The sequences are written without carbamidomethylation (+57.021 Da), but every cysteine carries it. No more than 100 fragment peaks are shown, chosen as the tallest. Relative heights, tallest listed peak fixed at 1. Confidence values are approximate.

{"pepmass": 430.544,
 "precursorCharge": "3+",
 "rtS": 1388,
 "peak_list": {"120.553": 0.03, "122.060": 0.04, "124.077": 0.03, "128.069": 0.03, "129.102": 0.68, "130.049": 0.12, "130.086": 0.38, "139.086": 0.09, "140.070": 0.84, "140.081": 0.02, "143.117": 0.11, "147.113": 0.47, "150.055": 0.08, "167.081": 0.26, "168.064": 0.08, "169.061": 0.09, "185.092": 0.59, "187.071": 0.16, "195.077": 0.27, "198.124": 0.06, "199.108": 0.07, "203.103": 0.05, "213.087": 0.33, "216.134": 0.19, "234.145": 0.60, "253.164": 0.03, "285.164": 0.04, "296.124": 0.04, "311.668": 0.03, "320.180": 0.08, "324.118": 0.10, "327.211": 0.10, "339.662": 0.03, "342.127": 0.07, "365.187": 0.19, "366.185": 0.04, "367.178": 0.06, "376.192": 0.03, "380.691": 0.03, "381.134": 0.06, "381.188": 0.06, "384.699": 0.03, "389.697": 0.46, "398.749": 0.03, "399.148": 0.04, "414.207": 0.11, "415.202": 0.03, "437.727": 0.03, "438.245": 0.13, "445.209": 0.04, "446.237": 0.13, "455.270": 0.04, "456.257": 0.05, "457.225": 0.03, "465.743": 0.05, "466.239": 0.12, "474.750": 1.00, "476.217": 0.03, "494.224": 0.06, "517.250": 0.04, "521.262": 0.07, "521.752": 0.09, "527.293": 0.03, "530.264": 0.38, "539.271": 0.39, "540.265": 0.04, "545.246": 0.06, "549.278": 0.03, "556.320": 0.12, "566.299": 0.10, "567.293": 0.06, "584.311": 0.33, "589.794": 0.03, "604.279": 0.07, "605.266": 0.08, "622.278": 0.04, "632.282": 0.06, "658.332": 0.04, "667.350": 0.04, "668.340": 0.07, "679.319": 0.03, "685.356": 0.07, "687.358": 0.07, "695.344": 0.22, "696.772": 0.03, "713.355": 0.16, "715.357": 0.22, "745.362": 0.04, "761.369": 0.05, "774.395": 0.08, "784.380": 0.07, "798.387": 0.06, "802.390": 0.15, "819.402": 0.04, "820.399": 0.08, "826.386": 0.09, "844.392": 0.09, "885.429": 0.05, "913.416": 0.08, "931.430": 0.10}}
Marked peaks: 147.113 y1 +K | 234.145 y2 +S | 365.187 y3 +M | 494.224 y4 +E | 622.278 y5 +Q | 389.697 y6++ +R | 446.237 y7++ +L | 474.750 y8++ +G | 539.271 y9++ +E | 589.794 y10++ +T | 213.087 b2 +[-18.0106]-ET | 342.127 b3 +E | 399.148 b4 +G | 668.340 b6 +LR | 129.102 y1-H2O | 130.086 y1-NH3 | 216.134 y2-H2O | 476.217 y4-H2O | 604.279 y5-H2O | 605.266 y5-NH3 | 761.369 y6-NH3 | 380.691 y6-H2O++ | 381.188 y6-NH3++ | 437.727 y7-NH3++ | 465.743 y8-H2O++ | 466.239 y8-NH3++ | 530.264 y9-H2O++ | 195.077 b2-H2O | 324.118 b3-H2O | 381.134 b4-H2O | 185.092 a2 | 169.061 internal-EG-H2O | 187.071 internal-EG | 285.164 internal-RQ | 327.211 internal-GLR | 414.207 internal-RQE | 455.270 internal-GLRQ | 456.257 internal-EGLR | 527.293 internal-LRQE | 545.246 internal-RQEM
Shortlist: {"[-18.0106]-ETEGLRQEMSK": "90%"}
Modified residues: cyclisation to pyroglutamate on the N-terminus
Chemical formula: C52H88N16O20S
Calculated mass: 1288.6081 Da
Intensity explained: 59%
Source protein: Apolipoprotein A-I (APOA1, P02647)
Precursor neutral mass: 1288.610 Da
Residues whose order the peaks leave open: none

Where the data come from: The sample was prepared from Homo sapiens. Proteolysis was carried out with trypsin. Mass spectrometer: LTQ Orbitrap Elite. Fragmentation method: HCD.